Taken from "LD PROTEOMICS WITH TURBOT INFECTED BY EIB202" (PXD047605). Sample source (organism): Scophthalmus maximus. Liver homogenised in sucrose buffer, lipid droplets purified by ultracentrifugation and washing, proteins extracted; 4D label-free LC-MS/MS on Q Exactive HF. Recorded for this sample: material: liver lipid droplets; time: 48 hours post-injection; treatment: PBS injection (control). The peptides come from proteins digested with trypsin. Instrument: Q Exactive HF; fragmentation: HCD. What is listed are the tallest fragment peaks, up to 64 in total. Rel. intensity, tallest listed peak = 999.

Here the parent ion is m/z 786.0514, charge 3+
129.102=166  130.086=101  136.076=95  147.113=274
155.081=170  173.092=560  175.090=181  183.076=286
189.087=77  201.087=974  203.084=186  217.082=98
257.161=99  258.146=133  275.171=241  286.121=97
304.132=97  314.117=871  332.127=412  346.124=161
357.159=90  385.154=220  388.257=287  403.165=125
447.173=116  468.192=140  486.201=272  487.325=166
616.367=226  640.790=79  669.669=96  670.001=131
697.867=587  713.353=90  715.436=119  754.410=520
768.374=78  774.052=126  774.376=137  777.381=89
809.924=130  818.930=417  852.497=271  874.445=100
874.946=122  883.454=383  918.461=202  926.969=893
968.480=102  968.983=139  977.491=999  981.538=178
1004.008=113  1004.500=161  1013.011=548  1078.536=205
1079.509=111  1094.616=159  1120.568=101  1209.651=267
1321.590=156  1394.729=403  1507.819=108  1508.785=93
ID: EAMATSEELGQDLEHVEVLQK - confident
Modifications: none | Calculated monoisotopic mass: 2355.1264 Da | Precursor neutral mass: 2355.132 Da | Order taken from the database: E1-A2, G10-Q11
Fragment assignments:
y1 147.113
y2 275.171
y3 388.257
y4 487.325
y5 616.367
y6 715.436
y7 852.497
y8 981.538
y9 1094.616
y10 1209.651
y12 1394.729
y12^2 697.867
y13 1507.819
y13^2 754.410
y14^2 818.930
y15^2 883.454
y16^2 926.969
y17^2 977.491
y18^2 1013.011
y19^2 1078.536
b2 201.087
b3 332.127
b4 403.165
y1-H2O 129.102
y1-NH3 130.086
y2-H2O 257.161
y2-NH3 258.146
y14-H2O^2 809.924
y15-H2O^2 874.445
y15-NH3^2 874.946
y16-NH3^2 918.461
y17-H2O^2 968.480
y17-NH3^2 968.983
y18-H2O^2 1004.008
y18-NH3^2 1004.500
b2-H2O 183.076
b3-H2O 314.117
b4-H2O 385.154
b5-H2O 486.201
a2 173.092
a3 304.132
int AM-CO 175.090
int TS 189.087
int AM 203.084
int SE 217.082
int SEE 346.124
int TSEE 447.173